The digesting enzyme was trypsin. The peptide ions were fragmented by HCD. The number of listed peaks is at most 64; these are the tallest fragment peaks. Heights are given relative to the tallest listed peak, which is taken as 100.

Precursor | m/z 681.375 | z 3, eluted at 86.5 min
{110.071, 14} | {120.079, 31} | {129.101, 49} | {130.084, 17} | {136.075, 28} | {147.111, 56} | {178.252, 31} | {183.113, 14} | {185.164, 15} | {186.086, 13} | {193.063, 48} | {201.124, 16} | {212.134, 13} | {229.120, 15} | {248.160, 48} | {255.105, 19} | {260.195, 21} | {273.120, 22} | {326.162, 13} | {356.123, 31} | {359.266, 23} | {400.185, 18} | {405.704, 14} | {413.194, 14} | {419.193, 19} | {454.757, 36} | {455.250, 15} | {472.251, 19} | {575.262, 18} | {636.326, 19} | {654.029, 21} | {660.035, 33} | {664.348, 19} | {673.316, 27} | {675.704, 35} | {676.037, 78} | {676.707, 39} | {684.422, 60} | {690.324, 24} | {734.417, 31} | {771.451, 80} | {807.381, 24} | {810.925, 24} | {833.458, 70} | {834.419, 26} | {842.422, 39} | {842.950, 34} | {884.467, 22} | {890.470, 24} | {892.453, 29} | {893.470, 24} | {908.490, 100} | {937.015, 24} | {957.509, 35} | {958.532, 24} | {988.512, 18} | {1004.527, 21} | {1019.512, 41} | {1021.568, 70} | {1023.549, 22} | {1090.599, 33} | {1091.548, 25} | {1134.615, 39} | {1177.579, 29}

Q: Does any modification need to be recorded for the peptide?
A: Yes - oxidation on M2.

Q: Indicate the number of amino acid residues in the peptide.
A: Peptide length = 18 residues.

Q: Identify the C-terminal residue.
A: Lysine (K)

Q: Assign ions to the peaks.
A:
110.07 imm H
120.08 imm F
129.10 y1-H2O
130.08 y1-NH3
147.11 y1
260.20 y2
359.27 y3
419.19 b7²⁺
454.76 y8²⁺
636.33 b11²⁺
660.04 prec-CH4SO³⁺
675.70 prec-NH3³⁺
676.04 prec-NH3³⁺ isotope
684.42 y6
690.32 b6
771.45 y7
833.46 y15²⁺
842.42 b15²⁺
957.51 y17²⁺
1134.62 b10

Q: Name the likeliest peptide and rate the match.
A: KM[Oxidation]TAQNFAIIHSPIDVLK
Confidence in the match: 99%
Also possible: n/a

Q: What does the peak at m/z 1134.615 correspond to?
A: m/z 1134.615 represents b10, namely the first 10 residues (KMTAQNFAII), charge 1+.

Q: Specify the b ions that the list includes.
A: b6, b7, b10, b11 and b15.